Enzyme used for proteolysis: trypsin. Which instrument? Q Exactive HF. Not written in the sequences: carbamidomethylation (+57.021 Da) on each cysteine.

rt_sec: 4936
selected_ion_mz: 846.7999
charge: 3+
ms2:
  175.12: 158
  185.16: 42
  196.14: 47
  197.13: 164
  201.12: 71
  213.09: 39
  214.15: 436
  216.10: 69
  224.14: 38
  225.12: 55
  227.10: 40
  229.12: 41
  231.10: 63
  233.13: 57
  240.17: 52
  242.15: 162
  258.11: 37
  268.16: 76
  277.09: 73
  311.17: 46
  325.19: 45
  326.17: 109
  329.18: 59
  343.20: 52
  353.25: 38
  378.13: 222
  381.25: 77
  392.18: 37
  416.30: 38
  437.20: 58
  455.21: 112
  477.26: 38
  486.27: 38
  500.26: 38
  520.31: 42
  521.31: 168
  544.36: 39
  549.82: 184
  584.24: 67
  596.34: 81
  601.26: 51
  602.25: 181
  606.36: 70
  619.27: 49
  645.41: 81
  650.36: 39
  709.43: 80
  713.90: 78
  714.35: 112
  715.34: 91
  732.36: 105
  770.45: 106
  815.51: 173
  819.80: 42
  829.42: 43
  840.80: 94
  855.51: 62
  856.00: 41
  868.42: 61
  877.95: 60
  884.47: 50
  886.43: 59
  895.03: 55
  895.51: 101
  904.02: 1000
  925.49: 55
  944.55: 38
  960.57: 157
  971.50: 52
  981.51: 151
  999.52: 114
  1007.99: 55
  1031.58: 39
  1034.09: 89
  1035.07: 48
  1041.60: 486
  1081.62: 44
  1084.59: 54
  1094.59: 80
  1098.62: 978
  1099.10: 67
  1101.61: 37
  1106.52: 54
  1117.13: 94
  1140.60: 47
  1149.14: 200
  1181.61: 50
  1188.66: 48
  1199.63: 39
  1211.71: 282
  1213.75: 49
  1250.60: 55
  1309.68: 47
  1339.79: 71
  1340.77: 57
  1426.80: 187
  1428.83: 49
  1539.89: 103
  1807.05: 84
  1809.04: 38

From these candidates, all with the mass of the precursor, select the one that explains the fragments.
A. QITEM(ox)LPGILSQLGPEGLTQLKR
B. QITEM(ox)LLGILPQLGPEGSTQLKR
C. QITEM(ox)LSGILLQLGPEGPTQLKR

The answer is A.

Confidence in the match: secure, 99%
Peak identities: 175.12 y1, 201.12 internal LS, 213.09 internal TE-H2O, 214.15 a2, 216.10 internal SQ, 224.14 b2-H2O, 225.12 b2-NH3, 227.10 internal PE, 231.10 internal TE, 242.15 b2, 268.16 internal LPG, 277.09 internal EM(ox), 311.17 internal LSQ-H2O, 325.19 b3-H2O, 326.17 b3-NH3, 329.18 internal LSQ, 343.20 b3, 378.13 internal TEM(ox), 381.25 internal LPGI, 416.30 y3, 455.21 b4-NH3, 521.31 y9++, 544.36 y4, 549.82 y10++, 596.34 internal PGILSQ, 601.26 b5-H2O, 602.25 b5-NH3, 606.36 y11++, 619.27 b5, 645.41 y5, 713.90 y13++, 714.35 b6-H2O, 715.34 b6-NH3, 732.36 b6, 770.45 y14++, 815.51 y7, 829.42 b7, 840.80 precursor-H2O+++, 855.51 y16++, 868.42 b8-H2O, 886.43 b8, 895.03 y17-H2O++, 895.51 y17-NH3++, 904.02 y17++, 944.55 y8, 960.57 y18++, 981.51 b9-H2O, 999.52 b9, 1034.09 y19++, 1041.60 y9, 1081.62 y10-NH3, 1094.59 b10-H2O, 1098.62 y10, 1117.13 y21-CH4SO++, 1149.14 y21++, 1181.61 b11-H2O, 1199.63 b11, 1211.71 y11, 1309.68 b12-H2O, 1339.79 y12, 1426.80 y13, 1539.89 y14, 1807.05 y17